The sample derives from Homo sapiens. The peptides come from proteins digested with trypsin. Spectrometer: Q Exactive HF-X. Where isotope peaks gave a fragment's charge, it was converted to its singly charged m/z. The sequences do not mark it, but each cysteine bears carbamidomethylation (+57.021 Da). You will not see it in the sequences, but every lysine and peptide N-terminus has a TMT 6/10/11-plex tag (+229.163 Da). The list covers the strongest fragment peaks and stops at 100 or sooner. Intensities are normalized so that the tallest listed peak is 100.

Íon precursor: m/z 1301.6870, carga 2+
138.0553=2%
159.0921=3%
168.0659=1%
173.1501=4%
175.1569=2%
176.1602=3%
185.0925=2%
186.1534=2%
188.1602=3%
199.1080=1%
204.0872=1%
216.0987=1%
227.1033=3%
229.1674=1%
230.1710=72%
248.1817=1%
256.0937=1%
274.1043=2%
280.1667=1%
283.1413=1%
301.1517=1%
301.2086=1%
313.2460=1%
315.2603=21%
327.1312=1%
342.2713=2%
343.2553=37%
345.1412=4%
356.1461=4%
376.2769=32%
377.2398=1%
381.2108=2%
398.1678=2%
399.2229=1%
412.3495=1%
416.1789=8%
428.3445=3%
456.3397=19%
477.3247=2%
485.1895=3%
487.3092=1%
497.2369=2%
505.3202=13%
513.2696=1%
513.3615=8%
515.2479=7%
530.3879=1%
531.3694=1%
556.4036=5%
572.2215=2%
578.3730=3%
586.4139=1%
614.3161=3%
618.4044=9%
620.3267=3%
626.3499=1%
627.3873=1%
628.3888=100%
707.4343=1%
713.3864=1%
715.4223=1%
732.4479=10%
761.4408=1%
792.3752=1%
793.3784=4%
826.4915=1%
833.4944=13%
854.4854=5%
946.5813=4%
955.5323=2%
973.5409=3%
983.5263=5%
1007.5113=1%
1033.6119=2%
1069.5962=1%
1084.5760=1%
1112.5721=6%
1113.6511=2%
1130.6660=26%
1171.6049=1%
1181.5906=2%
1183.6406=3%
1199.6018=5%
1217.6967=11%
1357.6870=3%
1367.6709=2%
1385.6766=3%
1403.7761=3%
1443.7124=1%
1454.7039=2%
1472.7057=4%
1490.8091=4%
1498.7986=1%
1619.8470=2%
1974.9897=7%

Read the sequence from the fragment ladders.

From precursor m/z 1301.6870 and charge 2+, the neutral mass comes to 2601.359 Da.

The y-ion series, read from the C-terminus, with a start of 19.018 (water plus a proton):
y1 376.2769: +357.2591 = K(+229.16)
y2 505.3202: +129.0433 = E
y3 618.4044: +113.0842 = L/I
y4 732.4479: +114.0435 = N
y5 833.4944: +101.0465 = T
y6 946.5813: +113.0869 = L/I
y7 1033.6119: +87.0306 = S
y8 1130.6660: +97.0541 = P
y9 1217.6967: +87.0307 = S
y10 1403.7761: +186.0794 = W
y11 1490.8091: +87.0330 = S
y12 1619.8470: +129.0379 = E
y ion 1974.9897: +355.1427 = a stretch of undetermined residues
What is left from the last y ion to MH+: 627.38 = a stretch of undetermined residues

Series: b; read from: N-terminus; start: a proton (1.007):
b1 343.2553: +342.2480 = L/I with the terminal +229.16
b2 456.3397: +113.0844 = L/I
b3 513.3615: +57.0218 = G
b4 628.3888: +115.0273 = D
b6 854.4854: +226.0966 = tentatively E + P, order unknown
b7 983.5263: +129.0409 = E
b8 1112.5721: +129.0458 = E
b9 1199.6018: +87.0297 = S
b10 1385.6766: +186.0748 = W
b11 1472.7057: +87.0291 = S

Combined: LLGD(226.0966 Da)EESWSPSLTNLEK. These steps give only the mass of each gap. Mass does not tell L from I, so L stands for either.

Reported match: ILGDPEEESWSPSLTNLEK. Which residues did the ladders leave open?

The gap of 226.0966 is PE, calculated 226.095.
Total: 2601.358 Da calculated, 2601.359 Da from the precursor.

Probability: 99%
Ion assignments:
y1: 376.28
y2: 505.32
y3: 618.40
y4: 732.45
y5: 833.49
y6: 946.58
y7: 1033.61
y8: 1130.67
y9: 1217.70
y10: 1403.78
y11: 1490.81
y12: 1619.85
y15: 1974.99
b1: 343.26
b2: 456.34
b3: 513.36
b4: 628.39
b6: 854.49
b7: 983.53
b8: 1112.57
b9: 1199.60
b10: 1385.68
b11: 1472.71
y2-H2O: 487.31
y4-NH3: 715.42
b5-H2O: 707.43
b9-H2O: 1181.59
b10-H2O: 1367.67
b11-H2O: 1454.70
a1: 315.26
a2: 428.34
a6: 826.49
a7: 955.53
a8: 1084.58
a9: 1171.60
a10: 1357.69
internal SP: 185.09
internal PE-CO: 199.11
internal TN: 216.10
internal PE: 227.10
internal PEE: 356.15
internal PSLT: 399.22
internal PEEE: 485.19
internal PSLTN: 513.27
internal PEEES: 572.22
internal PSLTNL: 626.35
W immonium: 159.09
whole tag: 230.17